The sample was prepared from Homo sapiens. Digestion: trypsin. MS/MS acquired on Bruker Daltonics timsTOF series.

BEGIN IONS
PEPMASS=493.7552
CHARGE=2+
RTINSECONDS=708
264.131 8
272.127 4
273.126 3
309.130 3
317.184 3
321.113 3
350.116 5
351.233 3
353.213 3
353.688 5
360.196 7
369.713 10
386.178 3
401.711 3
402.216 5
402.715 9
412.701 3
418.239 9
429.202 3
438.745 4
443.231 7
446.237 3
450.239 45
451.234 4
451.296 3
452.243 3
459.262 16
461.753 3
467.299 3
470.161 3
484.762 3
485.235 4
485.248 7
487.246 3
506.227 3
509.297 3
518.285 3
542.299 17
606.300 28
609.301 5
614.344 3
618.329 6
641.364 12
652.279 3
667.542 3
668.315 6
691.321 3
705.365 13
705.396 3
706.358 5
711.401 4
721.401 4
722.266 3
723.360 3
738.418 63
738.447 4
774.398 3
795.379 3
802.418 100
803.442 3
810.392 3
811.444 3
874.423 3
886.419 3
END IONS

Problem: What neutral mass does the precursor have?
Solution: Evaluating 2 × (m/z − 1.00728) gives 985.496 Da.

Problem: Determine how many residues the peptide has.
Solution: 10 residues long.

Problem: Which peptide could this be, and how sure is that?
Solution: SPPVM[Oxidation]VAGGR
Certainty: 99%

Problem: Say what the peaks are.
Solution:
- y8, 802.42
- y8-64, 738.42
- y9(2+), 450.24
- y6, 606.30
- y6-64, 542.30
- y5, 459.26
- y7, 705.37
- y7-64, 641.36
- y8-64(2+), 369.71
- y9-64(2+), 418.24
- b3-18, 264.13
- int. PVM[Oxidation]V, 443.23
- y4, 360.20
- b6-18, 609.30
- p-17(2+), 485.24
- y8(2+), 401.71
- p-64(2+), 461.75

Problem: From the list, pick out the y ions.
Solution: y4, y5, y6, y7, y8 and y9.

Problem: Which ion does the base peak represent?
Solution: m/z 802.418 = y8; the last 8 residues (PVMVAGGR), charge 1+.